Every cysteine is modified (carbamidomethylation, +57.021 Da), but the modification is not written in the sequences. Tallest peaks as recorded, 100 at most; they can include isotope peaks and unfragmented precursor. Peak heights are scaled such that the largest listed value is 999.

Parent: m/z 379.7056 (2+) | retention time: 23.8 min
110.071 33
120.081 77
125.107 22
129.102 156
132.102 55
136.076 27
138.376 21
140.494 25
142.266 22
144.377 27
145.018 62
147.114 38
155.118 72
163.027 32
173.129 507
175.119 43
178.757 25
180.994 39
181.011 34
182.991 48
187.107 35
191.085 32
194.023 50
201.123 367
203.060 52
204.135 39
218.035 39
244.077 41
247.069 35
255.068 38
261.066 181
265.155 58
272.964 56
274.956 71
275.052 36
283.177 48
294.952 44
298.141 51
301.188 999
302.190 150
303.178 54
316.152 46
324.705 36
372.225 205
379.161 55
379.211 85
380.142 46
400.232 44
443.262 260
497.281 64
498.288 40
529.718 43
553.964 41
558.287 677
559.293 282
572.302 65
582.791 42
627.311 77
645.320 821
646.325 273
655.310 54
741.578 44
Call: LSDAAPGK (99%)
Formula: C32H55N9O12
Monoisotopic mass: 757.3970 Da
Precursor mass error: -0.5 ppm
Intensity explained: 70%
Backbone bonds with an ion: 7 of 7
From protein: Dimethyladenosine transferase 1, mitochondrial (TFB1M, Q8WVM0)
Location: 97-104
Observed mass: 757.397 Da
Order not shown by the fragments: none
Matched peaks:
y1	147.114
y2	204.135
y3	301.188
y4	372.225
y5	443.262
y6	558.287
y7	645.320
b2	201.123
b3	316.152
y1-H2O	129.102
y2-NH3	187.107
y3-H2O	283.177
y7-H2O	627.311
b3-H2O	298.141
a2	173.129
y3 13C	302.190
y6 13C	559.293
y7 13C	646.325

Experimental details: The biological source of the sample is Homo sapiens. The fragmentation method was HCD.